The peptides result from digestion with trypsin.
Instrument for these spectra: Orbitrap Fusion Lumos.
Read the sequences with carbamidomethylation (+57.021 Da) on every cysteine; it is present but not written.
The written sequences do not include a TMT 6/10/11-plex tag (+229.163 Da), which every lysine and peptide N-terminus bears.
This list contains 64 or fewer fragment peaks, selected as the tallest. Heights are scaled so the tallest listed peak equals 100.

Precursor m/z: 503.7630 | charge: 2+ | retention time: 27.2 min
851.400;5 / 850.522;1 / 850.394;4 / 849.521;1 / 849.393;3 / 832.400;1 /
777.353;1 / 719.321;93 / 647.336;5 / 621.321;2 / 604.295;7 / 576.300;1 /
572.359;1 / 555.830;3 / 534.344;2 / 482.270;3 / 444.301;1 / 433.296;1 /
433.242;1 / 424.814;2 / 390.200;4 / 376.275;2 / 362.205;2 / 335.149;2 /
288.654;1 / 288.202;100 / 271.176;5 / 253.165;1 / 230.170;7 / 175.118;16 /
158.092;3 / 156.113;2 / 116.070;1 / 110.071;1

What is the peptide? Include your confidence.
GAMDDLR (fairly confident)

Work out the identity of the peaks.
{"175.118": "y1", "288.202": "y2", "604.295": "b4", "719.321": "b5", "832.400": "b6", "158.092": "y1-NH3", "271.176": "y2-NH3", "576.300": "a4", "230.170": "whole tag"}

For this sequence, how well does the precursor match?
With a calculated m/z of 503.7631, the error comes to -0.2 ppm.

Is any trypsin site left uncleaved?
Zero missed sites.

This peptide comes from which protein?
Dynein axonemal heavy chain 10 (DNAH10, A0ABI7ZE81), residues 85 to 91.